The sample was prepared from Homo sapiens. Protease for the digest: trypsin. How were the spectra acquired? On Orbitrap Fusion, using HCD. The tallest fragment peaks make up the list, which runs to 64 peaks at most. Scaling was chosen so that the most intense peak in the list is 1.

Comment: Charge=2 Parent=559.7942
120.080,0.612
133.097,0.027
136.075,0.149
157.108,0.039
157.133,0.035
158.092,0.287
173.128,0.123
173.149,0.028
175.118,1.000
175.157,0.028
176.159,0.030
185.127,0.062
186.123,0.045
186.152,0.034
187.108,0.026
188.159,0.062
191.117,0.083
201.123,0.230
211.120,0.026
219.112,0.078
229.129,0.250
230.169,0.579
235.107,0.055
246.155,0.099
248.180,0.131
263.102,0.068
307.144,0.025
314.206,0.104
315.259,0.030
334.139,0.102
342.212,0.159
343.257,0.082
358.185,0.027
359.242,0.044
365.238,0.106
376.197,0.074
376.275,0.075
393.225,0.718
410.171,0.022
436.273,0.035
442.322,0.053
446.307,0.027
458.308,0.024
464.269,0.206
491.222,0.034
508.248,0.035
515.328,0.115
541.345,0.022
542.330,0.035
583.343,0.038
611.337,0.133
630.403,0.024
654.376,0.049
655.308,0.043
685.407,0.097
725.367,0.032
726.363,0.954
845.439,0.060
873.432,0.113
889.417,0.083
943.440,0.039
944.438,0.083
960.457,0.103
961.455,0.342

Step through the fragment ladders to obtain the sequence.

The precursor appears at m/z 559.7942 with charge 2+; its neutral mass is 1117.574 Da.

y ladder as read from the C-terminus, with water plus a proton (19.018) as the base:
y1 175.118: +156.100 = R
y2 246.155: +71.037 = A
y3 393.225: +147.070 = F
y4 508.248: +115.023 = D
From the final y ion to the whole peptide (MH+): 610.33 = residues not identified by this step

The b-ion series, read from the N-terminus, with a start of 1.007 (one proton):
b2 464.269: +463.262 = tentatively A + Y, or F + S, or H + P, after taking off the terminal +229.16, order unknown
b3 611.337: +147.068 = F
b4 726.363: +115.026 = D
b5 873.432: +147.069 = F
End of the b ladder to MH+ - H2O: 227.14 = tentatively A + R, or L/I + N, or Q + V, order unknown

From these steps alone: {463.262}FDFAR.

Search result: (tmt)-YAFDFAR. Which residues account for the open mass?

463.262 = (tmt)-YA (calculated 463.263)
Total: 1117.576 Da calculated, 1117.574 Da from the precursor.

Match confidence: 99%
Peaks accounted for:
* 175.118 = y1
* 726.363 = b4
* 393.225 = y3
* 120.080 = imm. F
* 230.169 = tag ion
* 158.092 = y1-NH3
* 229.129 = y2-NH3
* 464.269 = b2
* 136.075 = imm. Y
* 611.337 = b3
* 873.432 = b5
* 365.238 = a1
* 334.139 = int AFD
* 246.155 = y2
* 191.117 = int AF-CO
* 219.112 = int AF
* 376.197 = y3-NH3
* 263.102 = int FD
* 845.439 = a5
* 235.107 = int FD-CO
* 157.108 = y1-H2O
* 583.343 = a3
* 436.273 = a2
* 508.248 = y4
* 491.222 = y4-NH3
* 410.171 = int FDF